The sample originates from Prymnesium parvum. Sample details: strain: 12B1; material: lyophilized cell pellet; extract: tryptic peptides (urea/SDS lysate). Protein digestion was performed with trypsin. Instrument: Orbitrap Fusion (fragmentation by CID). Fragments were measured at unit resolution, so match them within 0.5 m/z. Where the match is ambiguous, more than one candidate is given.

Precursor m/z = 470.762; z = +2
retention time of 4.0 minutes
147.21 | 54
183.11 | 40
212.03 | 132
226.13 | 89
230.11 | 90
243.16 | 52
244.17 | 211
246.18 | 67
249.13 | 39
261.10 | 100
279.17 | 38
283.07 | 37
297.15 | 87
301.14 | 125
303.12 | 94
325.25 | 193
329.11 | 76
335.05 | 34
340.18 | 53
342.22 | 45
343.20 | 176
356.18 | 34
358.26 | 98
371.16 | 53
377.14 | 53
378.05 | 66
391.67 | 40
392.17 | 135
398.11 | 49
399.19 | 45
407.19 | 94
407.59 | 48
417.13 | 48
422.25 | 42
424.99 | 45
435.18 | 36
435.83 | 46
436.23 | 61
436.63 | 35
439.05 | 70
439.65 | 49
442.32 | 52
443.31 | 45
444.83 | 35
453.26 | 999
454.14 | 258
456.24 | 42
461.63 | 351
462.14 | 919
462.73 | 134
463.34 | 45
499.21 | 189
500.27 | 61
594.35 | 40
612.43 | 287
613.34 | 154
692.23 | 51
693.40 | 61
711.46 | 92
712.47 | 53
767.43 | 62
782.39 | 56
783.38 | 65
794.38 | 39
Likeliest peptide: ASAVLTNHK
Estimated confidence: high
PTMs: none
Theoretical neutral mass: 939.5138 Da
Backbone bonds with an ion: 6 of 8
Neutral mass: 939.509 Da
Stretches of unproven order: A1-S2, N7-H8
Fragment matches:
parent-H2O++: 462.14
y5: 612.43
y4: 499.21
b3-H2O: 212.03
a4: 301.14
y6: 711.46
b3: 230.11
b4: 329.11
y6-H2O: 693.40
y4 M+1: 500.27
y7: 782.39
y1: 147.21
y6 M+1: 712.47
b5: 442.32
y3: 398.11
y5-H2O: 594.35
b8: 794.38